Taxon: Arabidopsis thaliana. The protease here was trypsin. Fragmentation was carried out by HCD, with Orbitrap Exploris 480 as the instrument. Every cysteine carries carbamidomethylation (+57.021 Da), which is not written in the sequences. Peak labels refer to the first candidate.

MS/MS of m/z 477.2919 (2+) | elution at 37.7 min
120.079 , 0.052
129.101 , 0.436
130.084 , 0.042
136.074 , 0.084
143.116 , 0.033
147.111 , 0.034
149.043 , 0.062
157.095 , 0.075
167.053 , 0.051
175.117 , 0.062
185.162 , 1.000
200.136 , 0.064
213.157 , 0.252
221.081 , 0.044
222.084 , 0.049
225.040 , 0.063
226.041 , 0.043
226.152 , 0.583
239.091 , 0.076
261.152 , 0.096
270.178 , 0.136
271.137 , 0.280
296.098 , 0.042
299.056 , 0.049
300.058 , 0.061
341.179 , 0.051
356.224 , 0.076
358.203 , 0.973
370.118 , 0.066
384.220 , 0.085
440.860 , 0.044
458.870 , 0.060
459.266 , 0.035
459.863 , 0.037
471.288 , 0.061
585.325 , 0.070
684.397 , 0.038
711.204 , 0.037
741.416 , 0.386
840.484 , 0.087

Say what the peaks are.
| m/z | ion |
|---|---|
| 261.152 | y2 |
| 358.203 | y3 |
| 471.288 | y4 |
| 585.325 | y5 |
| 684.397 | y6 |
| 741.416 | y7 |
| 840.484 | y8 |
| 213.157 | b2 |
| 270.178 | b3 |
| 341.179 | y3-NH3 |
| 185.162 | a2 |
| 129.101 | internal VG-CO |
| 157.095 | internal VG |
| 226.152 | internal PK |
| 271.137 | internal GVN |
| 384.220 | internal GVNI |

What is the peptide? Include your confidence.
- IVGVNIPKN (99%)

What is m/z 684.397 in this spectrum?
The m/z 684.397 peak is y6, meaning the last 6 residues (VNIPKN), charge 1+.

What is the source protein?
Large ribosomal subunit protein uL3c (RPL3A, Q9SKX4), residues 263 to 271 (other genes whose proteins hold it: 1).

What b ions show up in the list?
b2 and b3.